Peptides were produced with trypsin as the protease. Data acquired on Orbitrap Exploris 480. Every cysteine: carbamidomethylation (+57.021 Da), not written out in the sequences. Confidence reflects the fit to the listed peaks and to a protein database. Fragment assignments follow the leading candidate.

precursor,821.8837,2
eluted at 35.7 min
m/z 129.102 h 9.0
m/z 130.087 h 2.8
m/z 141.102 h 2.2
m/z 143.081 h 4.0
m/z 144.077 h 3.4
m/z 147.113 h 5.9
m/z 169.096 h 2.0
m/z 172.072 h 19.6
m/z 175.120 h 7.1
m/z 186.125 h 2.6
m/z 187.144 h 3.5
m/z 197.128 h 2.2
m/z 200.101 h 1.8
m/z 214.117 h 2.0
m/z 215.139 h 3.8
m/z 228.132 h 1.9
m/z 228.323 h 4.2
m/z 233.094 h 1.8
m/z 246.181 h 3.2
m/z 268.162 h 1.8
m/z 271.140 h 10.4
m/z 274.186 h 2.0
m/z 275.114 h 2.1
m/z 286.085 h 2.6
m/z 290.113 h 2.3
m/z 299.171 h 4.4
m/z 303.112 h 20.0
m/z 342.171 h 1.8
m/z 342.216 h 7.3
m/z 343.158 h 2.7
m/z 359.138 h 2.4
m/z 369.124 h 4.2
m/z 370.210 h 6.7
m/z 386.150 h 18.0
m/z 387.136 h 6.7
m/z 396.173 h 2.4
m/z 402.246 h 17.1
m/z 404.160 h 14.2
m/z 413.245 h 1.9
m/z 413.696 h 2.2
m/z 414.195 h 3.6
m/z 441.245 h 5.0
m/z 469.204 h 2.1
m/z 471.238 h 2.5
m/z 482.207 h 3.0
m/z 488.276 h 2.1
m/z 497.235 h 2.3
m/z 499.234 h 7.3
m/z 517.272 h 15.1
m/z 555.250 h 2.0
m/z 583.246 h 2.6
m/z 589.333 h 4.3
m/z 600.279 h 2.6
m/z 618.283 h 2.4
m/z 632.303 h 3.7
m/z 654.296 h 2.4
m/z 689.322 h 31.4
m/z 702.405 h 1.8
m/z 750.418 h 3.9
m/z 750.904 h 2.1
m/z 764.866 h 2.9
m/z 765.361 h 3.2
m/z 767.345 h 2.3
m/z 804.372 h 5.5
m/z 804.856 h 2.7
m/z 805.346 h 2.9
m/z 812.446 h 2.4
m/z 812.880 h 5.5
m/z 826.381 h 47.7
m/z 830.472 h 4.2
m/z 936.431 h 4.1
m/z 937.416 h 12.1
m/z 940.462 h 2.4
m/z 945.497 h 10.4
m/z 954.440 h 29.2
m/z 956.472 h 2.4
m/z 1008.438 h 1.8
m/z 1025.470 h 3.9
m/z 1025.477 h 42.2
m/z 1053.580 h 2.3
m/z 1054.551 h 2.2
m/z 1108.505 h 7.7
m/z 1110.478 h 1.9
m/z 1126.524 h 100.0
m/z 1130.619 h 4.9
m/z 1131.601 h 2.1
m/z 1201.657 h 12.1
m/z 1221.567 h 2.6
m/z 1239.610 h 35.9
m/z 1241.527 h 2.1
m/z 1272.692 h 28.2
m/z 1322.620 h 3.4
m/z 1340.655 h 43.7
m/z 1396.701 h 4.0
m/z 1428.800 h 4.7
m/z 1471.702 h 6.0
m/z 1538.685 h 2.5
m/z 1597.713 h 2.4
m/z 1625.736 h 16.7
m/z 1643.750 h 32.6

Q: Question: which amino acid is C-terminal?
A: R, arginine.

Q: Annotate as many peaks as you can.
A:
ion	m/z
y1 +R	175.120
y2 +V	274.186
y3 +Q	402.246
y4 +D	517.272
y5 +D	632.303
y7 +HG	826.381
y7++	413.696
y9 +AQ	1025.477
y10 +T	1126.524
y11 +I	1239.610
y12 +T	1340.655
y13 +M	1471.702
y14++ +G	764.866
b2 +NG	172.072
b3 +M	303.112
b4 +T	404.160
b6 +IT	618.283
b7 +A	689.322
b9 +QH	954.440
b12 +GDD	1241.527
y8-NH3++	469.204
y9-NH3	1008.438
y10-NH3++	555.250
b3-NH3	286.085
b4-H2O	386.150
b4-NH3	387.136
b5-H2O	499.234
b6-H2O	600.279
b9-H2O	936.431
b9-NH3	937.416
b10-H2O++	497.235
b11-H2O	1108.505
a2	144.077
a3	275.114
parent-H2O++	812.880
int TI-CO	187.144
int TI-H2O	197.128
int AQ	200.101
int TI	215.139
int QV	228.132
int MT	233.094
y14++ 13C	765.361

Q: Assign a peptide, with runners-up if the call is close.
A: NGMTITAQHGDDQVR (near certain, 99%)

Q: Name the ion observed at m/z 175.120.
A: m/z 175.120 is assigned as y1, that is, the last residue (R), charge 1+.

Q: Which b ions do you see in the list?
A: b2, b3, b4, b6, b7, b9 and b12.

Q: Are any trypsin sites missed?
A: No missed sites.

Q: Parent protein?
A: Membrane-bound lysozyme-inhibitor of c-type lysozyme (NCTC10529_00457, A0AAX2J3X1), residues 59 to 73.